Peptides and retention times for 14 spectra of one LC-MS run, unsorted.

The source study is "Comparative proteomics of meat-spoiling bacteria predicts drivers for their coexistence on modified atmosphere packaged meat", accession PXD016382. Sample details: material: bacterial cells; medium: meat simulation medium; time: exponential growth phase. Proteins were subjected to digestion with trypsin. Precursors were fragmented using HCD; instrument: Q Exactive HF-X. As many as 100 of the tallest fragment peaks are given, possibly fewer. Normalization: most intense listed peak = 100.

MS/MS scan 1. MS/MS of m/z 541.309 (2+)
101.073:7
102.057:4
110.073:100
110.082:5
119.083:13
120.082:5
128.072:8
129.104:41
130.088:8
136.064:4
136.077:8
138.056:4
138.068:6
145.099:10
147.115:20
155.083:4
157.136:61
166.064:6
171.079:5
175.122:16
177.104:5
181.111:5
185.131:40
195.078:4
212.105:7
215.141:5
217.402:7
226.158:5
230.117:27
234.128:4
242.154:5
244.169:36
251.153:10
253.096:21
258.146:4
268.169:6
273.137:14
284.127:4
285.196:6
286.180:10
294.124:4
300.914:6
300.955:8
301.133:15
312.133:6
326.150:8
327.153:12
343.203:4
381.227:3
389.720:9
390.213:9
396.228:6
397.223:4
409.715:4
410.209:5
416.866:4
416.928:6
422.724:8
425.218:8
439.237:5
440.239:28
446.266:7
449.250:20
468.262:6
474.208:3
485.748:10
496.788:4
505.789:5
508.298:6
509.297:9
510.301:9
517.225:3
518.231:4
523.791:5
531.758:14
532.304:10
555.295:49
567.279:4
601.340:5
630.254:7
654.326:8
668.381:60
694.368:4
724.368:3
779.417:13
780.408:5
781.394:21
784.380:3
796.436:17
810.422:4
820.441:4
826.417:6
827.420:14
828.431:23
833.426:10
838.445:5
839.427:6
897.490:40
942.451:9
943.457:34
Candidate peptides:
  ALTQLSSHPK [99%]
Interpreted peaks:
imm. Q 101.073
imm. H 110.073
y1-H2O+ 129.104
y1-NH3+ 130.088
y1+ 147.115
a2+ 157.136
b2+ 185.131
internal-TQ-H2O 212.105
internal-LT 215.141
y2-H2O+ 226.158
internal-TQ 230.117
internal-QL 242.154
y2+ 244.169
b3-H2O+ 268.169
b3+ 286.180
internal-SSH-H2O 294.124
internal-SSH 312.133
internal-LTQ 343.203
y3+ 381.227
y7-H2O++ 389.720
y7-NH3++ 390.213
b4-H2O+ 396.228
internal-LSSH 425.218
y8-H2O++ 440.239
y8++ 449.250
y4+ 468.262
y9-H2O++ 496.788
y9++ 505.789
b5-NH3+ 510.301
parent-H2O++ 532.304
y5+ 555.295
y6+ 668.381
y7-NH3+ 779.417
y7+ 796.436
b8-H2O+ 820.441
b8+ 838.445
y8+ 897.490
tR = 28.1 min

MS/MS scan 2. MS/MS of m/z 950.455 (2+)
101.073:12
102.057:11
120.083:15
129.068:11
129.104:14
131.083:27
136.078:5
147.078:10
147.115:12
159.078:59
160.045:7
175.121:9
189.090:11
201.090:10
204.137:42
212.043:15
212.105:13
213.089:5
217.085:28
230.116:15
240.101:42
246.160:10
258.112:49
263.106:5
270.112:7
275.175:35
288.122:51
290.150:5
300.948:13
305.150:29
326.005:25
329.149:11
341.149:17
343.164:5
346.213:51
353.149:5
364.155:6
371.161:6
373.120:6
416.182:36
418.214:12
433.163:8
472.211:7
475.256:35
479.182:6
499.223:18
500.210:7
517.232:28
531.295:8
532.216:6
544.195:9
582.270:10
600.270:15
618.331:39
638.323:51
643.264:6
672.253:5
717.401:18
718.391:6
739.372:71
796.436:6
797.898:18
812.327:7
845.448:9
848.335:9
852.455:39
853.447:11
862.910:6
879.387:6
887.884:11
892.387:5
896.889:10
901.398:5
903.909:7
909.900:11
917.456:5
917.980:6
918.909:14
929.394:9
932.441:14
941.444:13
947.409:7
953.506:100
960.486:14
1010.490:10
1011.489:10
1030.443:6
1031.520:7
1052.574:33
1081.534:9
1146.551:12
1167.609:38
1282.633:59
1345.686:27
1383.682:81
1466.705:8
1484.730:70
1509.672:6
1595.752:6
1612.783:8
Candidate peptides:
  SAEQTTDDVTLTYEAAGK [99%]
Interpreted peaks:
imm. Q 101.073
imm. E 102.057
internal-AG 129.068
y1-H2O+ 129.104
a2+ 131.083
imm. Y 136.078
y1+ 147.115
b2+ 159.078
internal-TD-CO 189.090
internal-AE 201.090
y2+ 204.137
internal-QT-H2O 212.105
internal-TD 217.085
internal-QT 230.116
internal-EQ-H2O 240.101
internal-EQ 258.112
b3-H2O+ 270.112
y3+ 275.175
b3+ 288.122
internal-AEQ 329.149
y4+ 346.213
internal-YEA 364.155
b4+ 416.182
internal-TTDD 433.163
y5+ 475.256
b5-H2O+ 499.223
b5-NH3+ 500.210
b5+ 517.232
b6-H2O+ 600.270
y6+ 638.323
y7+ 739.372
y15-H2O++ 797.898
b8+ 848.335
y8+ 852.455
y16-NH3++ 862.910
b9-H2O+ 929.394
parent-H2O++ 941.444
b9+ 947.409
y9+ 953.506
b10-H2O+ 1030.443
y10+ 1052.574
y11+ 1167.609
y12+ 1282.633
y13+ 1383.682
y14+ 1484.730
y15-NH3+ 1595.752
y15+ 1612.783
tR = 41.9 min

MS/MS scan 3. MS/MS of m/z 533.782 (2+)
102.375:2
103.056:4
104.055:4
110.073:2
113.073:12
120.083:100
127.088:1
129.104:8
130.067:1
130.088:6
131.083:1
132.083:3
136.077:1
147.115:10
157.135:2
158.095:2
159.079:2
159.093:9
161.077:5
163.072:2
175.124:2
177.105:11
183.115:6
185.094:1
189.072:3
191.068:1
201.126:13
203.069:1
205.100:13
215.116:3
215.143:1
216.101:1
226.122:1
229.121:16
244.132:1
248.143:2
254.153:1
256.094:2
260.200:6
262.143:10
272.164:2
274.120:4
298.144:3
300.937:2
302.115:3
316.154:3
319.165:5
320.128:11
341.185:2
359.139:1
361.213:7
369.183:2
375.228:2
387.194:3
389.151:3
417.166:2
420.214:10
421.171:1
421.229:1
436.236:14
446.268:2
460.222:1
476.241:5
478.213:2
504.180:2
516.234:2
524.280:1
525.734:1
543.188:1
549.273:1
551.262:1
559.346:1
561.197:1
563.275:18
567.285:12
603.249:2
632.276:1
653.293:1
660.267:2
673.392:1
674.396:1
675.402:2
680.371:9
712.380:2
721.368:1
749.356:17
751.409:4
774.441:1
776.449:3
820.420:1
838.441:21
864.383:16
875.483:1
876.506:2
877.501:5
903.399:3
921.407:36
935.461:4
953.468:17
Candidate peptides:
  IDSALFTGDK [99%]
Interpreted peaks:
imm. F 120.083
y1-H2O+ 129.104
y1-NH3+ 130.088
internal-SA-CO 131.083
y1+ 147.115
internal-SA 159.079
a2+ 201.126
internal-DS 203.069
b2+ 229.121
y2-H2O+ 244.132
internal-SAL-H2O 254.153
y2+ 262.143
internal-SAL 272.164
b3-H2O+ 298.144
b3+ 316.154
y3+ 319.165
b4-H2O+ 369.183
b4+ 387.194
y4+ 420.214
y5-H2O+ 549.273
y5+ 567.285
y6+ 680.371
y7+ 751.409
y8+ 838.441
y9-H2O+ 935.461
y9+ 953.468
Looks chimeric with: FGDWSDVDK (2+), giving b2+ 205.100, b3+ 320.128, y3+ 361.213, y4+ 476.241, y5+ 563.275, y6+ 749.356, y7+ 864.383, y8+ 921.407
tR = 43.1 min

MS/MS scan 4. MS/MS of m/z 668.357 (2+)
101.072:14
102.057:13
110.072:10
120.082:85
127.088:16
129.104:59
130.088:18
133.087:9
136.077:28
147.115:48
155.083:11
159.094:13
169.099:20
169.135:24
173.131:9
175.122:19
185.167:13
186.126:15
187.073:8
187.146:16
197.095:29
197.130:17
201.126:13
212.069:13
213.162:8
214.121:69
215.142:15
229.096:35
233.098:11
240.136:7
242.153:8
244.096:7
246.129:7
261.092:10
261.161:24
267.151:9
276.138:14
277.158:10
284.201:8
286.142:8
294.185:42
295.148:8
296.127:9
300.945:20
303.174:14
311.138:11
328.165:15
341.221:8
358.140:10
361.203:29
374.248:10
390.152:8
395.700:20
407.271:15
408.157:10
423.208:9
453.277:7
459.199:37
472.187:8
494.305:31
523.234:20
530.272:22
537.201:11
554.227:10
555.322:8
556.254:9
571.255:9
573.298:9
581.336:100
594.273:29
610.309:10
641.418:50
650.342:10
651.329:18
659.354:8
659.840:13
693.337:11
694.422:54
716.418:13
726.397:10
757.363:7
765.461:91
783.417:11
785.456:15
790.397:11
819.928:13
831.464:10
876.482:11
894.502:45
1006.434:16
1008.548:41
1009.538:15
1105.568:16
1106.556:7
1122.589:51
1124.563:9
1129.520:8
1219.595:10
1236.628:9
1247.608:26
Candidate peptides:
  VNNNEAISSLFK [99%]
Interpreted peaks:
imm. E 102.057
imm. F 120.082
y1-H2O+ 129.104
y1-NH3+ 130.088
y1+ 147.115
internal-IS-CO 173.131
a2+ 186.126
b2-NH3+ 197.095
internal-IS 201.126
b2+ 214.121
internal-NN 229.096
internal-NE 244.096
internal-LF 261.161
y2-NH3+ 277.158
y2+ 294.185
b3-NH3+ 311.138
b3+ 328.165
internal-NNE 358.140
y3+ 407.271
internal-NNNE 472.187
y4+ 494.305
b5-NH3+ 554.227
b5+ 571.255
y5+ 581.336
y11-NH3++ 610.309
parent-H2O++ 659.354
parent-NH3++ 659.840
y6+ 694.422
y7+ 765.461
y8+ 894.502
y9+ 1008.548
y10-NH3+ 1105.568
y10+ 1122.589
y11+ 1236.628
tR = 51.1 min

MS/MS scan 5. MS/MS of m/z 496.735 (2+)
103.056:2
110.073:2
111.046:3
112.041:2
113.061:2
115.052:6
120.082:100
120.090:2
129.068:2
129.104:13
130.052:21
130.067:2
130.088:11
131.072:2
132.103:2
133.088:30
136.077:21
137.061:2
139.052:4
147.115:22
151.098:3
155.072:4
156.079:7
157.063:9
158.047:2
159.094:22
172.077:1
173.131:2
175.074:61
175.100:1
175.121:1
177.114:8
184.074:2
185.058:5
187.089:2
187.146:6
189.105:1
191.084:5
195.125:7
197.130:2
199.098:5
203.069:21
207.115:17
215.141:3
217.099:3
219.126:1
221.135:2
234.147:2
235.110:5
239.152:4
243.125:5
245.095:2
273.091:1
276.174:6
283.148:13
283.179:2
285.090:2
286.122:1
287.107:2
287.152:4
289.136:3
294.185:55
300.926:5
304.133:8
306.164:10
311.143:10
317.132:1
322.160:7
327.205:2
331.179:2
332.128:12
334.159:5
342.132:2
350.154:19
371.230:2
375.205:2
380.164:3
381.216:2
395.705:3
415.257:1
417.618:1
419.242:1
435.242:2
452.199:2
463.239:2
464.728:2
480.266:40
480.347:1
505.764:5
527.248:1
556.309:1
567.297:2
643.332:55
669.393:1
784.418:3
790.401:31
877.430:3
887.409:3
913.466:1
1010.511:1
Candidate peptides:
  DSFYWFK [99%]
Interpreted peaks:
imm. F 120.082
y1-H2O+ 129.104
y1-NH3+ 130.088
imm. Y 136.077
y1+ 147.115
imm. W 159.094
a2+ 175.074
b2-H2O+ 185.058
b2+ 203.069
internal-SF-CO 207.115
internal-SF-H2O 217.099
internal-SF 235.110
y2-H2O+ 276.174
internal-FY-CO 283.148
y2+ 294.185
internal-WF-CO 306.164
internal-FY 311.143
internal-YW-CO 322.160
b3-H2O+ 332.128
internal-WF 334.159
internal-YW 350.154
y5++ 395.705
y3-NH3+ 463.239
y3+ 480.266
y4+ 643.332
y5+ 790.401
y6+ 877.430
tR = 55.6 min

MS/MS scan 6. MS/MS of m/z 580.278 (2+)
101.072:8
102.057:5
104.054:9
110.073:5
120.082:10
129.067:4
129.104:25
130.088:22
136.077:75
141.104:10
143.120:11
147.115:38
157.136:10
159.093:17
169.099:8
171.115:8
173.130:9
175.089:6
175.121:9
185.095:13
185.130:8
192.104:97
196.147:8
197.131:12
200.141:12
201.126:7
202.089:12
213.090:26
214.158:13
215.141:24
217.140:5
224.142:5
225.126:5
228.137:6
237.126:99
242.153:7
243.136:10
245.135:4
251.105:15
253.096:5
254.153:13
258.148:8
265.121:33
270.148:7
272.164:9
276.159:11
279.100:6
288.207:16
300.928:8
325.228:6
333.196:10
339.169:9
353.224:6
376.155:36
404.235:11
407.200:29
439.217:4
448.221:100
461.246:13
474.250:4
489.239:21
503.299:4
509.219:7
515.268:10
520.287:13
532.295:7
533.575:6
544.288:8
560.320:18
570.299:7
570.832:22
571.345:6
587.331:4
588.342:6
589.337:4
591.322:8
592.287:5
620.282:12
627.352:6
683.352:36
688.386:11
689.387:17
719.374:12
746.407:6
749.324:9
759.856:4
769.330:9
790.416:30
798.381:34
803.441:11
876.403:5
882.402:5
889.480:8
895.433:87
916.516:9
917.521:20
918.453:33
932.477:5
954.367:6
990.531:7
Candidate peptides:
  YTPDYIMEK [99%]
Interpreted peaks:
imm. E 102.057
imm. M 104.054
y1-H2O+ 129.104
y1-NH3+ 130.088
imm. Y 136.077
y1+ 147.115
a2+ 237.126
y2-H2O+ 258.148
b2+ 265.121
y2+ 276.159
internal-PDY 376.155
y3+ 407.200
y7-H2O++ 439.217
y7++ 448.221
internal-PDYI 489.239
y4+ 520.287
internal-PDYIM 620.282
y5+ 683.352
internal-PDYIME 749.324
y6+ 798.381
y7+ 895.433
tR = 41.0 min

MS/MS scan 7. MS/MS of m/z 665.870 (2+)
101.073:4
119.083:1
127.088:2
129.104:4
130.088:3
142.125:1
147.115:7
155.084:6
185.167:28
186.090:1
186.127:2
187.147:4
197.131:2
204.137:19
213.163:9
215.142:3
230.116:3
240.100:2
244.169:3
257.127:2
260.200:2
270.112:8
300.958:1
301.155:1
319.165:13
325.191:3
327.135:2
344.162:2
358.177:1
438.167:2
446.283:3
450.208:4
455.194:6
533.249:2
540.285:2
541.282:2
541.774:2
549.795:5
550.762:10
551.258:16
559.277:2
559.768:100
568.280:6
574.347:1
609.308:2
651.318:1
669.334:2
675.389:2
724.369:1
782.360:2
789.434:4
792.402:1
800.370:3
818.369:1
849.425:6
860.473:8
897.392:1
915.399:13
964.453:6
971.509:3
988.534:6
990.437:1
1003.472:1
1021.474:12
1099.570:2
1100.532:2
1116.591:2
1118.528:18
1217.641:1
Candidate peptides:
  ITQQANTQWLK [99%]
Interpreted peaks:
imm. Q 101.073
y1-H2O+ 129.104
y1-NH3+ 130.088
y1+ 147.115
a2+ 187.147
b2-H2O+ 197.131
b2+ 215.142
y2+ 260.200
b3-H2O+ 325.191
y3+ 446.283
y9-H2O++ 549.795
y4+ 574.347
y5+ 675.389
y6+ 789.434
y7+ 860.473
y8-NH3+ 971.509
y8+ 988.534
y9-NH3+ 1099.570
y9+ 1116.591
y10+ 1217.641
tR = 40.5 min

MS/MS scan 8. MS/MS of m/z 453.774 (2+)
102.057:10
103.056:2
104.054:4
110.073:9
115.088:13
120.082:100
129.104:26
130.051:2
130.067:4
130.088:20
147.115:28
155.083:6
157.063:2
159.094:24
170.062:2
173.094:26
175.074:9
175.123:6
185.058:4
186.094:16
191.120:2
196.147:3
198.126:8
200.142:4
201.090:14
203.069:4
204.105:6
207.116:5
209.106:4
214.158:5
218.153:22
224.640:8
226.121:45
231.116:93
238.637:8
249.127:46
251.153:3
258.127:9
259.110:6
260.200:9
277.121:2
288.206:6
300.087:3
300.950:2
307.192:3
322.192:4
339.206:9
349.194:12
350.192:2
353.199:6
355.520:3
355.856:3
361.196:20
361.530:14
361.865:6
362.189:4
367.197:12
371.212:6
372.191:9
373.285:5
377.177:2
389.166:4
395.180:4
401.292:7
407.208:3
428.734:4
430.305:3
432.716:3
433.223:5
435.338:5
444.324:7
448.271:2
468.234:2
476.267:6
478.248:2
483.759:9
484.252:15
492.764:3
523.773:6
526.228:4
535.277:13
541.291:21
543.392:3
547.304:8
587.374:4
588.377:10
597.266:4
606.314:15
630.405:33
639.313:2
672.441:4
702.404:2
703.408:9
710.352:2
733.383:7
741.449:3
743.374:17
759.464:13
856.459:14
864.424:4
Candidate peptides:
  FSEIGLLK [99%]
Interpreted peaks:
imm. E 102.057
imm. F 120.082
y1-H2O+ 129.104
y1-NH3+ 130.088
y1+ 147.115
a2+ 207.116
y2+ 260.200
y3+ 373.285
y4+ 430.305
y5+ 543.392
y6+ 672.441
y7+ 759.464
Looks chimeric with: EFPQIHAWMAK (3+), giving y2+ 218.153, b2+ 277.121, y3+ 349.194, y4+ 535.277, y5+ 606.314, y6+ 743.374, y7+ 856.459
tR = 49.4 min

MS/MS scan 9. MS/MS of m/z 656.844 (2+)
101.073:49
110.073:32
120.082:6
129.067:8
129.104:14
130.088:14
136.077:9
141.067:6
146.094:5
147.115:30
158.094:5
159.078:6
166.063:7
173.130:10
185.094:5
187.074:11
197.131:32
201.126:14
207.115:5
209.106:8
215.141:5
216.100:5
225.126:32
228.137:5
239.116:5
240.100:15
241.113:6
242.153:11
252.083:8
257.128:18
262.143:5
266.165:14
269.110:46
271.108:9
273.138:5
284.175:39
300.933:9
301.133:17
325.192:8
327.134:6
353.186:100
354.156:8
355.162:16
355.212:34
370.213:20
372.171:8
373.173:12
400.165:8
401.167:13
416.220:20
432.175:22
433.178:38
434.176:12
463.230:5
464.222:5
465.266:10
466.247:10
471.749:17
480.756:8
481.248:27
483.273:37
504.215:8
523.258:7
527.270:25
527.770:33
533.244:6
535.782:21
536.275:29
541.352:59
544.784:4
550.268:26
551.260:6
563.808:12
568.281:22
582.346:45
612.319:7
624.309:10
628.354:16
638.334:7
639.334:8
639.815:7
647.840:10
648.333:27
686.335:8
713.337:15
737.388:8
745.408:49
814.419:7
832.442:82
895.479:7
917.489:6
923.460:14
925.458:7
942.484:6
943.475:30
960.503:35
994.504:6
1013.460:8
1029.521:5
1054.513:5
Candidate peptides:
  [-17.0265]-QLQQSYVQAHK [99%]
Interpreted peaks:
imm. Q 101.073
imm. H 110.073
y1-H2O+ 129.104
y1-NH3+ 130.088
imm. Y 136.077
y1+ 147.115
a2+ 197.131
b2-H2O+ 207.115
internal-AH 209.106
internal-QS 216.100
b2+ 225.126
internal-VQ 228.137
internal-LQ 242.153
internal-QQ 257.128
y2-H2O+ 266.165
y2+ 284.175
a3+ 325.192
b3+ 353.186
y3+ 355.212
internal-LQQ 370.213
b4-NH3+ 464.222
y4-H2O+ 465.266
y4-NH3+ 466.247
y8-H2O++ 471.749
y8++ 480.756
b4+ 481.248
y4+ 483.273
y9-H2O++ 535.782
y9-NH3++ 536.275
y9++ 544.784
b5-H2O+ 550.268
b5+ 568.281
y5+ 582.346
parent-H2O++ 647.840
parent-NH3++ 648.333
b6-H2O+ 713.337
y6+ 745.408
y7+ 832.442
y8-H2O+ 942.484
y8-NH3+ 943.475
y8+ 960.503
b9+ 1029.521
tR = 35.9 min

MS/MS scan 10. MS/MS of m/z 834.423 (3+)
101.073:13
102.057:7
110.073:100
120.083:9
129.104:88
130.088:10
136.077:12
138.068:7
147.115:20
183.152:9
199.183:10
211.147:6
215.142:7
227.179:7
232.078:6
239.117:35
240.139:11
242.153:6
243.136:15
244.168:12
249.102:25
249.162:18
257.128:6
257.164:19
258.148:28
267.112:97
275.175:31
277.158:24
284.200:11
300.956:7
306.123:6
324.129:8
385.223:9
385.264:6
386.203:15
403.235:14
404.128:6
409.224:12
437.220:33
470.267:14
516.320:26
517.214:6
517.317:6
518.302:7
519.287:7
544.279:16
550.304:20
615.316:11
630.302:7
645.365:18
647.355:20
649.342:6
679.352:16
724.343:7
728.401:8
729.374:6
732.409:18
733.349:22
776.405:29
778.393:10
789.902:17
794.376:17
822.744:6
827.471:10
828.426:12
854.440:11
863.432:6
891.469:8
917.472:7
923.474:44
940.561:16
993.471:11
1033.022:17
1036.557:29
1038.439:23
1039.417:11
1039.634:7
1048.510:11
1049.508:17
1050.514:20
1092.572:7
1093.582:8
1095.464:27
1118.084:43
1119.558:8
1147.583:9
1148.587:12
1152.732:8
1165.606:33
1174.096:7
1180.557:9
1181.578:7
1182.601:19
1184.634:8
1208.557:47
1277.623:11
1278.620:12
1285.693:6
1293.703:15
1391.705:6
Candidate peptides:
  HEGILEDEDGIKELFMELQQK [99%]
Interpreted peaks:
imm. Q 101.073
imm. E 102.057
imm. H 110.073
imm. F 120.083
y1-H2O+ 129.104
y1-NH3+ 130.088
y1+ 147.115
internal-IL-CO 199.183
internal-LE-CO 215.142
internal-IL 227.179
a2+ 239.117
internal-LQ 242.153
internal-LE 243.136
b2-H2O+ 249.102
internal-QQ 257.128
y2-H2O+ 257.164
y2-NH3+ 258.148
b2+ 267.112
y2+ 275.175
internal-GIL 284.200
b3-H2O+ 306.123
y3-H2O+ 385.223
y3-NH3+ 386.203
y3+ 403.235
a4+ 409.224
b4+ 437.220
y4+ 516.320
internal-KELF 518.302
b5+ 550.304
y5+ 645.365
y10++ 647.355
b6+ 679.352
b13-H2O++ 724.343
y12++ 732.409
b13++ 733.349
y6+ 776.405
b14++ 789.902
b7+ 794.376
parent-H2O+++ 828.426
y14++ 854.440
b15++ 863.432
y7+ 923.474
b17++ 993.471
y17++ 1033.022
y8+ 1036.557
b9+ 1038.439
b10+ 1095.464
y19++ 1118.084
y9-H2O+ 1147.583
y9-NH3+ 1148.587
y9+ 1165.606
y20-NH3++ 1174.096
a11+ 1180.557
y20++ 1182.601
b11+ 1208.557
y10+ 1293.703
tR = 61.3 min

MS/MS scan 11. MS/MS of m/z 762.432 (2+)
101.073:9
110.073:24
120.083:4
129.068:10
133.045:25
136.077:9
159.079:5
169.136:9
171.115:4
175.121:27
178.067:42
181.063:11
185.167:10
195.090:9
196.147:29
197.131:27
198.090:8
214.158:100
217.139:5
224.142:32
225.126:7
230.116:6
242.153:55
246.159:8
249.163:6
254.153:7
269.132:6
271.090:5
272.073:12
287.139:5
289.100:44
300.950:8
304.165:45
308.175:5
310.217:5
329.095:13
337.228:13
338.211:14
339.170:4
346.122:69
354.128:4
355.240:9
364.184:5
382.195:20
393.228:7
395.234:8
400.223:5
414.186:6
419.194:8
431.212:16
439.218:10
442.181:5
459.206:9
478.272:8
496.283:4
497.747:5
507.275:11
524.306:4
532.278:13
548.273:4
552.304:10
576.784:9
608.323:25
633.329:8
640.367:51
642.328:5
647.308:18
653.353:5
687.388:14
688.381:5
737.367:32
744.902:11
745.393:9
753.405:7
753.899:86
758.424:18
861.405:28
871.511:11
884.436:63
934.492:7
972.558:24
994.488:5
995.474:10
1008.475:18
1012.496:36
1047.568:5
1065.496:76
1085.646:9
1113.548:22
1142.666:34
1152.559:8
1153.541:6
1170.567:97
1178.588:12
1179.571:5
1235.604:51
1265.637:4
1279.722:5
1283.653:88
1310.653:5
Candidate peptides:
  LMHGLTLAGVELNR [99%]
Interpreted peaks:
imm. H 110.073
y1+ 175.121
a2+ 217.139
internal-HGL 308.175
b3-H2O+ 364.184
b3+ 382.195
b4+ 439.218
y9-NH3++ 478.272
a5+ 524.306
b5+ 552.304
y12++ 640.367
b6+ 653.353
y6+ 687.388
y7+ 758.424
y8+ 871.511
y9+ 972.558
y10+ 1085.646
y11+ 1142.666
y12+ 1279.722
Looks chimeric with: QIIGTQFETNFAR (2+), giving b2+ 242.153, y2+ 246.159, b3+ 355.240, y3+ 393.228, y4+ 507.275, y5+ 608.323, y6+ 737.367, y7+ 884.436, y8+ 1012.496, y9+ 1113.548, y10+ 1170.567, y11+ 1283.653
tR = 50.2 min

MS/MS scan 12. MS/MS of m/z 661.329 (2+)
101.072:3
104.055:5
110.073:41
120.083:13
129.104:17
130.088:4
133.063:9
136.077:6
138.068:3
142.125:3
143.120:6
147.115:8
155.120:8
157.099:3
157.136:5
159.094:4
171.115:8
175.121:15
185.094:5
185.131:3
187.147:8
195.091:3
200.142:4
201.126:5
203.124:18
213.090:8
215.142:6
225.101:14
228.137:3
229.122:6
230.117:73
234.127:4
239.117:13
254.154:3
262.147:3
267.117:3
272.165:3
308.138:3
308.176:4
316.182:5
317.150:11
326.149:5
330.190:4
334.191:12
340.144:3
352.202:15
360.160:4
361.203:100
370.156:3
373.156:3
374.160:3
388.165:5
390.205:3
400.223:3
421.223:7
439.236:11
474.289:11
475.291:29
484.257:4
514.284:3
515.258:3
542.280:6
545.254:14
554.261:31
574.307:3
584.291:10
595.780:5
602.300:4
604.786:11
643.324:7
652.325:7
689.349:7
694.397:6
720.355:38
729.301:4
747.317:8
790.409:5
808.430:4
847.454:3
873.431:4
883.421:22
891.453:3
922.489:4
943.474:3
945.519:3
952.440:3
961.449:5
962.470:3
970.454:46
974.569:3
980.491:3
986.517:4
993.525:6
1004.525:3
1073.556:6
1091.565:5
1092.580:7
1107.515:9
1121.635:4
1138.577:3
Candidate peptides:
  ITHSYPFDWR [99%]
Interpreted peaks:
imm. H 110.073
imm. F 120.083
imm. Y 136.077
imm. W 159.094
y1+ 175.121
a2+ 187.147
b2+ 215.142
internal-HS 225.101
internal-TH 239.117
internal-THS-H2O 308.138
internal-THS 326.149
b3-H2O+ 334.191
b3+ 352.202
internal-PFD 360.160
y2+ 361.203
internal-HSY-H2O 370.156
internal-HSY 388.165
b4-H2O+ 421.223
b4+ 439.236
y8-H2O++ 545.254
y8++ 554.261
a5+ 574.307
b5-H2O+ 584.291
y9-H2O++ 595.780
b5+ 602.300
y9++ 604.786
parent-H2O++ 652.325
y5+ 720.355
y6+ 883.421
y7-H2O+ 952.440
b8+ 961.449
y7+ 970.454
y8+ 1107.515
tR = 45.4 min

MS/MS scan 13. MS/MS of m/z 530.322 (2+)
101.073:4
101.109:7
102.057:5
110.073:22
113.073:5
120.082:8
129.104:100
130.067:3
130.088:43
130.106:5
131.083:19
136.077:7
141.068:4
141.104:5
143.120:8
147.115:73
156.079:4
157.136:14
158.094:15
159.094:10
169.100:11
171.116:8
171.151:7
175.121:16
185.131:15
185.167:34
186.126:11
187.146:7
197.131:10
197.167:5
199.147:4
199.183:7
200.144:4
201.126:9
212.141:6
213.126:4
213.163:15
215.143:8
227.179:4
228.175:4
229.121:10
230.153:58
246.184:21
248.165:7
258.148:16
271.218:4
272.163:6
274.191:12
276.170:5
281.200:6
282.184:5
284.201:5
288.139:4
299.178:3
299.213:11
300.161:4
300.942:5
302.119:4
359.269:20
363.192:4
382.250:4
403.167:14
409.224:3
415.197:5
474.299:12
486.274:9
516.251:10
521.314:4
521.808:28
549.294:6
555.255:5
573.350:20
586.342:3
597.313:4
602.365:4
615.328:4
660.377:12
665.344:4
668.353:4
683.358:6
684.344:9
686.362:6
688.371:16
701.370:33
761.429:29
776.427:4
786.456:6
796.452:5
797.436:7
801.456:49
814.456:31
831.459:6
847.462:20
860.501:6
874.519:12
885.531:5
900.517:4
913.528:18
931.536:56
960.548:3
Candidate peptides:
  KGITWDLVK [99%]
Interpreted peaks:
a1+ 101.109
y1-H2O+ 129.104
y1-NH3+ 130.088
y1-H2O+ isotope 130.106
y1+ 147.115
imm. W 159.094
b2-NH3+ 169.100
b2+ 186.126
y2-H2O+ 228.175
y2+ 246.184
a3+ 271.218
internal-GIT 272.163
b3-H2O+ 281.200
b3-NH3+ 282.184
b3+ 299.213
y3+ 359.269
b4-H2O+ 382.250
internal-TWD 403.167
y4+ 474.299
internal-ITWD 516.251
parent-H2O++ 521.314
parent-NH3++ 521.808
b5+ 586.342
y5+ 660.377
b6-H2O+ 683.358
b6-NH3+ 684.344
b6+ 701.370
y6+ 761.429
a7+ 786.456
b7-H2O+ 796.452
b7-NH3+ 797.436
b7+ 814.456
y7+ 874.519
a8+ 885.531
b8+ 913.528
y8+ 931.536
tR = 45.6 min

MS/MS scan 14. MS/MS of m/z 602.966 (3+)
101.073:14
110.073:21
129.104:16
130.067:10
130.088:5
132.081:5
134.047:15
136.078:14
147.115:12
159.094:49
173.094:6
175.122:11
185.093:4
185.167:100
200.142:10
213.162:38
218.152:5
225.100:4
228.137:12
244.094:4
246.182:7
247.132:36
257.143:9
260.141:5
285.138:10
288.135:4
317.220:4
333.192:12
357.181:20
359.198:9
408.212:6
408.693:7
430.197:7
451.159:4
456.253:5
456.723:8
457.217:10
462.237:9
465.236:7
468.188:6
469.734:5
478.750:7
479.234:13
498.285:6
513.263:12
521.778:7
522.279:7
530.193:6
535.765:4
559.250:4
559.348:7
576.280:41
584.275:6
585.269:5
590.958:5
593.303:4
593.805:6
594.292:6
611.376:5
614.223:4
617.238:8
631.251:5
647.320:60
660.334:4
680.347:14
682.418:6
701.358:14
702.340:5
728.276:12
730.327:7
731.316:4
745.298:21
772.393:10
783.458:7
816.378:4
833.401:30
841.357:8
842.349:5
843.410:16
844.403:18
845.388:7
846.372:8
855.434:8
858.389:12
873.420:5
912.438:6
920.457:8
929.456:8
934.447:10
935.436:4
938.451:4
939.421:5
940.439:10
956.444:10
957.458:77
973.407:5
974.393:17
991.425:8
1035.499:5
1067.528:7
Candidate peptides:
  KENETVATTWANESAR [99%]
Interpreted peaks:
imm. W 159.094
y1+ 175.122
y3+ 333.192
y7-NH3++ 408.693
y4+ 462.237
b9-NH3++ 479.234
y5-NH3+ 559.250
y5+ 576.280
b5-H2O+ 584.275
y6+ 647.320
b6+ 701.358
b7+ 772.393
y7-NH3+ 816.378
y7+ 833.401
b8-H2O+ 855.434
y8+ 934.447
b9-NH3+ 957.458
y9+ 1035.499
tR = 35.6 min